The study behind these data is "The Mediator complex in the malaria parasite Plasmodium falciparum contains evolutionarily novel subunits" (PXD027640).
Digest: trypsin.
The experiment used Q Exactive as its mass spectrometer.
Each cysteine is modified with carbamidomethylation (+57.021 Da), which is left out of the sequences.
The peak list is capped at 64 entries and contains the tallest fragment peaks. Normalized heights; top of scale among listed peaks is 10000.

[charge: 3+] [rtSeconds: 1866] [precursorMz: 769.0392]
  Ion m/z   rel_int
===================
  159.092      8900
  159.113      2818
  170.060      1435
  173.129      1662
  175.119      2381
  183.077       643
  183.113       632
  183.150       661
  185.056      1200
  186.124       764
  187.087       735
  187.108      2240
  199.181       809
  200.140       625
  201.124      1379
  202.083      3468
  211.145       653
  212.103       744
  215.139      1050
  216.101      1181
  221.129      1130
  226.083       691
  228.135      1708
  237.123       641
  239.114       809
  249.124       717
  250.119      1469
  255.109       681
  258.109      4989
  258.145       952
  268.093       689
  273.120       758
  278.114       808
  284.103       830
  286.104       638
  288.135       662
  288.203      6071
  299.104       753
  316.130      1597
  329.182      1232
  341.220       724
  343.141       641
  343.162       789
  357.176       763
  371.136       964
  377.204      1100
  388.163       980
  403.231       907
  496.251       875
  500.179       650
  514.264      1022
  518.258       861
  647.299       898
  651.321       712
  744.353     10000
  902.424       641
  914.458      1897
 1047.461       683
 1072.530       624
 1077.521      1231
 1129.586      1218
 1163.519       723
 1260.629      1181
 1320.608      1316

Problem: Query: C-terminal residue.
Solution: Arginine, R.

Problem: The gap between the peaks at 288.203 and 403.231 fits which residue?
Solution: They sit 115.028 apart, and that matches aspartate (D) (residue mass 115.027).

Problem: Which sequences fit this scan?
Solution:
#1 AADVGADLSGKNEYGIPEDDIR (confident, 99%)

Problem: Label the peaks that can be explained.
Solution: [(175.119, "y1"), (228.135, "internal VGA"), (258.109, "b3"), (258.145, "internal LSG"), (288.203, "y2"), (329.182, "a4"), (343.162, "internal ADVG"), (357.176, "b4"), (403.231, "y3"), (518.258, "y4"), (647.299, "y5"), (744.353, "y6"), (902.424, "y16-NH3++"), (914.458, "y8"), (1077.521, "y9"), (1320.608, "y11")]

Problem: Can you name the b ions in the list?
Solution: b3 and b4.

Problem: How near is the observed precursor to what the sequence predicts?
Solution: m/z (calc) = 769.0363; error = +3.8 ppm.

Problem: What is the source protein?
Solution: H(+)-exporting diphosphatase (PF3D7_1456800, Q8IKR1), residues 204 to 225.

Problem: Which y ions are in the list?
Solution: y1, y2, y3, y4, y5, y6, y8, y9 and y11.